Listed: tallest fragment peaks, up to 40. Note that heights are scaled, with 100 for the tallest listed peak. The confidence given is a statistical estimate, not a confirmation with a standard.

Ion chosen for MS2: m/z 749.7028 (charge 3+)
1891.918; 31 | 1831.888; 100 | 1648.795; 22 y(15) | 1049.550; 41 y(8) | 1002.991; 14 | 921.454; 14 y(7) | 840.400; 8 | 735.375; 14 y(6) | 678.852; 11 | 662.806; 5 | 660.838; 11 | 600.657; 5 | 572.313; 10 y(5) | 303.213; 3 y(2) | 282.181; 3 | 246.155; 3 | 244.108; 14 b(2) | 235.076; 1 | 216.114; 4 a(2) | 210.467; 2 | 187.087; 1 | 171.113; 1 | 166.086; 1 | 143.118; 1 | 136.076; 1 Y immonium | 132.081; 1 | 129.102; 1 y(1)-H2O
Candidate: GWLGGQGGAADLDKWYGPDRK
P(correct): 90%
PTMs: none; Molecular formula: C101H147N29O30; Theoretical neutral mass: 2246.0869 Da; Mass error: -0.1 ppm; Share of listed intensity explained: 38%; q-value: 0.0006; Source protein: Chlorophyll a-b binding protein, chloroplastic (lhcb5, Q9FEK6); Protein positions: 38-58; Protein's organism: Chlamydomonas reinhardtii; Precursor neutral mass: 2246.087 Da

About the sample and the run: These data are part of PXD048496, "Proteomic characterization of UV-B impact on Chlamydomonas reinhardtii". Sample from Chlamydomonas reinhardtii. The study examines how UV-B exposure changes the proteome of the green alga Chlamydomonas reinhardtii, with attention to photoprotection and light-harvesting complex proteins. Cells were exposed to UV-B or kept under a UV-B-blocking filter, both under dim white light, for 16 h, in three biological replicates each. Recorded for this sample: material: cells, membrane-enriched pellet; treatment: control (UV-B blocked); time: 16 h; medium: High Salt Medium. Enzyme: trypsin. Instrument of acquisition: Q Exactive HF.